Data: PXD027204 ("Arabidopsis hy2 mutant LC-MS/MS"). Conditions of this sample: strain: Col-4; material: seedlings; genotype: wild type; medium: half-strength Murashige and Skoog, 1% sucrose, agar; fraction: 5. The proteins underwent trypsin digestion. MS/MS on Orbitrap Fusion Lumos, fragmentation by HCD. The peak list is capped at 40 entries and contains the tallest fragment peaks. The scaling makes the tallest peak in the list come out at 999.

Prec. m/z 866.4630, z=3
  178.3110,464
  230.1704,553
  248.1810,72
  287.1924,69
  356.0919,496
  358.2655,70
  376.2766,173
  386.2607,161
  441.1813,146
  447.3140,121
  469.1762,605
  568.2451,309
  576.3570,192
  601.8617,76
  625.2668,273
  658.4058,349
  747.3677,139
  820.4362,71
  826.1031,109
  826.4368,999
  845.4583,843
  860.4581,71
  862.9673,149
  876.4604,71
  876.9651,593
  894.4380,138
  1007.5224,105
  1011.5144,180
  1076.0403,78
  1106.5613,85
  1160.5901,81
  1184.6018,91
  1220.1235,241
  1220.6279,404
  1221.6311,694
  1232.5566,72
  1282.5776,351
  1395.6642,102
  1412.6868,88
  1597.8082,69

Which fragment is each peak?
230.1704: tag ion, 287.1924: b1, 358.2655: a2, 376.2766: y1, 386.2607: b2, 447.3140: y2, 576.3570: y3, 601.8617: y7 2+, 658.4058: y8 2+, 747.3677: b5, 845.4583: y6, 860.4581: parent-H2O 3+, 876.9651: b11 2+, 894.4380: b6, 1007.5224: b7, 1011.5144: b14 2+, 1076.0403: b15 2+, 1106.5613: y15 2+, 1282.5776: b9, 1395.6642: b10

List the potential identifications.
* [TMT6plex]-GVC[Carbamidomethyl]SNFLC[Carbamidomethyl]DLK[TMT6plex]PGDEAK[TMT6plex], confident, 99%

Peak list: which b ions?
b1, b2, b5, b6, b7, b9, b10, b11, b14 and b15.

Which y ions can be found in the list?
y1, y2, y3, y6, y7, y8 and y15.

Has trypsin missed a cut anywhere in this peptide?
It has none.

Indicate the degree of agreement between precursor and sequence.
Calculation gives m/z 866.4605, hence an error of +2.8 ppm.